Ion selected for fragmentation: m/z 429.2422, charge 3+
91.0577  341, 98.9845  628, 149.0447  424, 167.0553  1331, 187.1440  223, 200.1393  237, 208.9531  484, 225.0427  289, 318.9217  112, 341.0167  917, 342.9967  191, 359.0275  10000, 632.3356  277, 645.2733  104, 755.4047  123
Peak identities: none
Assignment: no peptide assigned
Observed mass: 1284.705 Da

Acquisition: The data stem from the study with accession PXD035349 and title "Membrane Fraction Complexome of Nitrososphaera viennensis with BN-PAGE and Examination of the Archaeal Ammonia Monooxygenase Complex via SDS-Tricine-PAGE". The sample material stems from Nitrososphaera viennensis EN76. Proteolysis was carried out with trypsin. Mass spectrometer used: Q Exactive HF. Processing: isotope clusters collapsed and converted to charge 1; other peaks left as measured.